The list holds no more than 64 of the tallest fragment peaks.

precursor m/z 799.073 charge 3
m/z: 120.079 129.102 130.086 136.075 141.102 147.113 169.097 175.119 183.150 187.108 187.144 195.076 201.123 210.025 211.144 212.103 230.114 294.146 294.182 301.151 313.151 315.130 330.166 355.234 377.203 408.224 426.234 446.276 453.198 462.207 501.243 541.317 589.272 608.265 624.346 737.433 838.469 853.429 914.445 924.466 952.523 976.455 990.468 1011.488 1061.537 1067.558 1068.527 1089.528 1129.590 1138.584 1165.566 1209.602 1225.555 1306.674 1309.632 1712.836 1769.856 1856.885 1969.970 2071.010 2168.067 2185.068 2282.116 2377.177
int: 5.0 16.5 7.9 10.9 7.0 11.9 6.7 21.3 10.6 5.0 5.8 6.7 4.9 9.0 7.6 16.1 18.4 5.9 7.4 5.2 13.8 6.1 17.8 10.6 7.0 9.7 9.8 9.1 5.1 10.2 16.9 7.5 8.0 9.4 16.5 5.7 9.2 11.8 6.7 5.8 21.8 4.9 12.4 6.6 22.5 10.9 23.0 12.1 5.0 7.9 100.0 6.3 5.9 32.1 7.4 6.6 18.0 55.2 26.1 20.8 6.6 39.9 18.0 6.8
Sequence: unknown
Neutral mass: 2394.197 Da

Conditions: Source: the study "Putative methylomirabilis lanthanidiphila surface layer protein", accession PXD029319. The sample was obtained from Candidatus Methylomirabilis lanthanidiphila. Conditions of this sample: material: enriched S-layer patches from bioreactor enrichment culture; medium: nitrite mineral medium with methane; extract: S-layer enrichment (SDS boiling, ultracentrifugation). The digest was prepared with trypsin. Recorded on Q Exactive.